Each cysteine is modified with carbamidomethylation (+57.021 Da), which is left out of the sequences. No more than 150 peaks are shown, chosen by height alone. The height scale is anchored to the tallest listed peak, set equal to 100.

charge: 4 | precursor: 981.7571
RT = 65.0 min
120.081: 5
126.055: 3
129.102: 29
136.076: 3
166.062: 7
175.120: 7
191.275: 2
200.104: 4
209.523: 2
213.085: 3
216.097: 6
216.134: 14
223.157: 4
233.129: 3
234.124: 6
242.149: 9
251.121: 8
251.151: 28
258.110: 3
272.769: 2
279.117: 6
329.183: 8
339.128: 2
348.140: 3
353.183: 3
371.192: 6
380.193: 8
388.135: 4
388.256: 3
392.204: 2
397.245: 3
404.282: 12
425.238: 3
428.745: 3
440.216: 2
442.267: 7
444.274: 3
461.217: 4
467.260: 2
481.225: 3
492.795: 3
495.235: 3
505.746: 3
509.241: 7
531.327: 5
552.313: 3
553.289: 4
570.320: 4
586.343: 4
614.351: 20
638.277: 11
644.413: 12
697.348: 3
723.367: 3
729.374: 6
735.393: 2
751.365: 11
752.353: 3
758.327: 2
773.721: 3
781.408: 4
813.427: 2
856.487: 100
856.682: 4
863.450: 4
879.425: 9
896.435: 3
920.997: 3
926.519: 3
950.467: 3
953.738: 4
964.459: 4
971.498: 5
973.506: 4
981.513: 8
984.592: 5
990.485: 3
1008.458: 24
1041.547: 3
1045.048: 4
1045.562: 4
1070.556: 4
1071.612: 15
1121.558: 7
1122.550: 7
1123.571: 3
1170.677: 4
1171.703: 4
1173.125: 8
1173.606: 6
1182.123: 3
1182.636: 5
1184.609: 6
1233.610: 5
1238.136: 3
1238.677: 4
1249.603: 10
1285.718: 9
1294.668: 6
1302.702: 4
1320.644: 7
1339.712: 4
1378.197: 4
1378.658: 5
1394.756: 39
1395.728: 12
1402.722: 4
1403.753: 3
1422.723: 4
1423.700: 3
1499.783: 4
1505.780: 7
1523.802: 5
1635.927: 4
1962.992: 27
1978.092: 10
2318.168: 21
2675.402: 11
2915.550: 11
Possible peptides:
1) LHEEEIQELQAQIQEQHVQ[Deamidated]IDVDVSKPDLTAALR	leaning
2) LHEEEIQELQAQIQEQ[Deamidated]HVQIDVDVSKPDLTAALR	doubtful
3) LHEEEIQELQAQIQ[Deamidated]EQHVQIDVDVSKPDLTAALR	doubtful
These differ only in where the modification sits.
Protein: Vimentin (VIM, P08670)
Peak assignments, assuming the first:
m/z 175.12: y(1) +R
m/z 531.33: y(5)
m/z 644.41: y(6) +L
m/z 856.49: y(8) +PD
m/z 428.75: y(8)++
m/z 984.59: y(9) +K
m/z 492.80: y(9)++
m/z 1071.61: y(10) +S
m/z 1170.68: y(11) +V
m/z 1285.72: y(12) +D
m/z 1499.78: y(14) +DV
m/z 921.00: y(17)++ +VQ[Deamidated]I
m/z 614.35: y(17)+++
m/z 1978.09: y(18) +H
m/z 1182.12: y(21)++ +QEQ
m/z 1238.68: y(22)++ +I
m/z 1302.70: y(23)++ +Q
m/z 2675.40: y(24) +A
m/z 251.15: b(2) +LH
m/z 380.19: b(3) +E
m/z 509.24: b(4) +E
m/z 638.28: b(5) +E
m/z 751.37: b(6) +I
m/z 879.43: b(7) +Q
m/z 440.22: b(7)++
m/z 1008.46: b(8) +E
m/z 1121.56: b(9) +L
m/z 1249.60: b(10) +Q
m/z 1320.64: b(11) +A
m/z 781.41: b(13)++ +QI
m/z 1045.05: y(19)-NH3++
m/z 1173.13: y(21)-H2O++
m/z 1173.61: y(21)-NH3++
m/z 223.16: a(2)
m/z 723.37: a(6)
m/z 200.10: int(QA)
m/z 216.13: int(SK)
m/z 242.15: int(IQ)
m/z 258.11: int(QE)
m/z 353.18: int(EIQ-H2O)
m/z 371.19: int(EIQ)
m/z 388.14: int(EEE)

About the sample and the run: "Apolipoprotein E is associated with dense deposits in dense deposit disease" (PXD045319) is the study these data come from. Taxonomy: Homo sapiens. Experimental condition: material: laser-microdissected glomeruli (FFPE kidney biopsy). The digestion used trypsin.